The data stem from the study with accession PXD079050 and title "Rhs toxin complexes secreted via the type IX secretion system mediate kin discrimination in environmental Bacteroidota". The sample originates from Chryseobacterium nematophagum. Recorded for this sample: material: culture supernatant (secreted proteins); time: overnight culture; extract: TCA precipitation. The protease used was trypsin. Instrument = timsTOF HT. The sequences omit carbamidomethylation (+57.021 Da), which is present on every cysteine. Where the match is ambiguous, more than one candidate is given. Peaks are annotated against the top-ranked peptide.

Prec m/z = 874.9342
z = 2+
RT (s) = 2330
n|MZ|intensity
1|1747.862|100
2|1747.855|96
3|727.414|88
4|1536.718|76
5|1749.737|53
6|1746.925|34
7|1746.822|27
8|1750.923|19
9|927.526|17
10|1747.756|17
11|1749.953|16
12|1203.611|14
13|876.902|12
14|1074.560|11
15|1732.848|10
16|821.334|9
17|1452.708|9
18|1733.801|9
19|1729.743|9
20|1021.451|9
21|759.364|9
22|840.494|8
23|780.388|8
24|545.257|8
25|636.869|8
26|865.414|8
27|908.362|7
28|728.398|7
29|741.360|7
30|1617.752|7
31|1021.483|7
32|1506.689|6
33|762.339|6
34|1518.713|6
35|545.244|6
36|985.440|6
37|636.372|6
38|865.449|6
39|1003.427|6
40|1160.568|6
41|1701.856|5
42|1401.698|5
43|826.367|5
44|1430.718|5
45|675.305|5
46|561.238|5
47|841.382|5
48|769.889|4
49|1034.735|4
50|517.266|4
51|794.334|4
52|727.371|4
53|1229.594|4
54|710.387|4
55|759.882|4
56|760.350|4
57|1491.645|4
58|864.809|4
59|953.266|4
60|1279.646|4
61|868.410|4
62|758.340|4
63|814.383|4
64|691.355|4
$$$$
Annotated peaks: 727.371 -> b7, 760.350 -> y13-17^2+, 1518.713 -> y13-18, 1536.718 -> y13
First choice: VLPGNVM[+15.9949]YELVNNDR
Match confidence: tentative
Runners-up: none
Probable co-eluting peptide: TSQQVEM[+15.9949]SIPINDLR (2+, m/z 873.93): 727.414 -> y6, 840.494 -> y7, 927.526 -> y8, 1074.560 -> y9, 1203.611 -> y10